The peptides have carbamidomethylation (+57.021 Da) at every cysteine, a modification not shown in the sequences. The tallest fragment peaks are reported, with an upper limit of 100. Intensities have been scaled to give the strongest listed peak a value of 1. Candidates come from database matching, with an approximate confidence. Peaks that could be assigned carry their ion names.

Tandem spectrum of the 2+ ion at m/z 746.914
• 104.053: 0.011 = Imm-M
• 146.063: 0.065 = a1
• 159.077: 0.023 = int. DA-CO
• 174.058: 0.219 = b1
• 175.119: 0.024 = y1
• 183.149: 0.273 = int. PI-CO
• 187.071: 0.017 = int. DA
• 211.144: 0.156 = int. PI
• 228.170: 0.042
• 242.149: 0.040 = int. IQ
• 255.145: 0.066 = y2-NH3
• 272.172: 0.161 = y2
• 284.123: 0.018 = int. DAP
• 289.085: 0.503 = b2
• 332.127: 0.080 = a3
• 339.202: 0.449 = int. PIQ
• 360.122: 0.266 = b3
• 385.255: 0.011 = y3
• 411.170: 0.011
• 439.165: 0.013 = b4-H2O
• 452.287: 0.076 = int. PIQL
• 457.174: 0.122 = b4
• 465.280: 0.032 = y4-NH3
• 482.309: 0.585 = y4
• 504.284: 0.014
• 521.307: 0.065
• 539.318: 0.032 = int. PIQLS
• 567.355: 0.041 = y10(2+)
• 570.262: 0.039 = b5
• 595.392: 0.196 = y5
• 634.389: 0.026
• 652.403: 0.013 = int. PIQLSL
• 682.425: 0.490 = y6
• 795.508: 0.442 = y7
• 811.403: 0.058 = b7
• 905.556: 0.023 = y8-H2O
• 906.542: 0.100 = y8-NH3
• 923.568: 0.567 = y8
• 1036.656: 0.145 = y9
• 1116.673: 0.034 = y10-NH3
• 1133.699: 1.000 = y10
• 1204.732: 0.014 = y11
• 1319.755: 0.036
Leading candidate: (ac)-MDAPIQLSLPLPR
Estimated confidence: firm
PTMs: acetylation on the N-terminus | Elemental formula: C67H113N17O19S | Calculated monoisotopic mass: 1491.8119 Da | Cleavages seen: 12 of 12 | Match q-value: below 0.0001 | From protein: Uncharacterized protein (SMACR_02552, A0A8S8ZC66) | Protein's organism: Sordaria macrospora | Precursor neutral mass: 1491.813 Da | Order not fixed by the main ion series: none

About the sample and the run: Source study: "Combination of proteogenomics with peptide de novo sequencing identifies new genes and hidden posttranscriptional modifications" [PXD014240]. This sample is of Sordaria macrospora origin. Sample details: strain: R19027 (wild type); genotype: wild type; genome: PRJNA391581; material: mycelium; time: 7 days; medium: BMM liquid medium; method: trypsin digestion, pH 8. Digestion enzyme: trypsin.